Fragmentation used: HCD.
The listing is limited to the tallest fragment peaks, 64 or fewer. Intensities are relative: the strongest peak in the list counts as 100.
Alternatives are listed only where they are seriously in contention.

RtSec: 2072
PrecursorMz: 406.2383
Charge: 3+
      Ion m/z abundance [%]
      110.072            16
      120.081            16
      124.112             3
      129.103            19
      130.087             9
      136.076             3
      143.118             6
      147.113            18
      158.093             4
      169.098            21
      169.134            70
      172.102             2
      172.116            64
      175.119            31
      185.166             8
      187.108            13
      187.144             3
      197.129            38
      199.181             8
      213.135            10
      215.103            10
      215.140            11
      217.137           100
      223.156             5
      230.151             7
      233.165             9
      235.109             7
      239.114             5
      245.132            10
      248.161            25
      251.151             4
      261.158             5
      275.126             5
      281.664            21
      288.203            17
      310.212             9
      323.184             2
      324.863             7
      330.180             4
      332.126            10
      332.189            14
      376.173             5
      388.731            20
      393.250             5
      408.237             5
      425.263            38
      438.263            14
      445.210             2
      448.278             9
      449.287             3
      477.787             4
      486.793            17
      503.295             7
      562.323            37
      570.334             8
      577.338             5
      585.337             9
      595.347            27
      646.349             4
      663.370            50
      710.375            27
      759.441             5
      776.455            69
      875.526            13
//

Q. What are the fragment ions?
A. 175.119 y1, 288.203 y2, 425.263 y3, 213.135 y3(2+), 562.323 y4, 281.664 y4(2+), 663.370 y5, 332.189 y5(2+), 776.455 y6, 388.731 y6(2+), 875.526 y7, 438.263 y7(2+), 486.793 y8(2+), 324.863 y8(3+), 245.132 b2, 158.093 y1-NH3, 408.237 y3-NH3, 646.349 y5-NH3, 323.184 y5-H2O(2+), 477.787 y8-H2O(2+), 217.137 a2, 169.134 internal-PV-CO, 187.144 internal-LT-CO, 197.129 internal-PV, 215.140 internal-LT, 223.156 internal-HI-CO, 239.114 internal-TH, 251.151 internal-HI, 275.126 internal-HH, 310.212 internal-LPV, 376.173 internal-THH, 110.072 H immonium

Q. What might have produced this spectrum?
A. MLPVLTHHIR
Confidence: 99%